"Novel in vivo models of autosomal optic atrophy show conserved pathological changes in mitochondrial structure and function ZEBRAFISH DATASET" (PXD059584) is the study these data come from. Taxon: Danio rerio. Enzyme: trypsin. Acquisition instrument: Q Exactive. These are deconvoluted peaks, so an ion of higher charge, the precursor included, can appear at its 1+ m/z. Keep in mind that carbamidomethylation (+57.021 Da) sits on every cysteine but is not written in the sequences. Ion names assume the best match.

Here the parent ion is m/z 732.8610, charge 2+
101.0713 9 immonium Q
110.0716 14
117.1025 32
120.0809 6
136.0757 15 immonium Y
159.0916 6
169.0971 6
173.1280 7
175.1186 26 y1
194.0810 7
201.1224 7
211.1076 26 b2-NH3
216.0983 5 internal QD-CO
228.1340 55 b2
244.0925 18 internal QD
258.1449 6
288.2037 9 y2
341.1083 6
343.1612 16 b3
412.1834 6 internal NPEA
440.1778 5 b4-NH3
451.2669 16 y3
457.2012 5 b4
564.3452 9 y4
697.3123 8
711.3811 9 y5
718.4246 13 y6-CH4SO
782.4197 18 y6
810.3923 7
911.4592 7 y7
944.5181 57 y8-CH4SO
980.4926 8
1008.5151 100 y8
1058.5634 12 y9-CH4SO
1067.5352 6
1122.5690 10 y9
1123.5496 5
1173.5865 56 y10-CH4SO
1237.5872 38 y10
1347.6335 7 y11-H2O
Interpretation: VQDNPEAM[+15.9949]IYLR, probability 99%
Monoisotopic mass: 1463.7079 Da
Mass error: -0.3 ppm
Explained intensity: 81%
Cleavages seen: 10 of 11
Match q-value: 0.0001
Protein: Apolipoprotein Bb, tandem duplicate 1 isoform X1 (apobb.1, A0A8M2B7H0)
Protein positions: 737-748
Taxon: Danio rerio
Precursor neutral mass: 1463.707 Da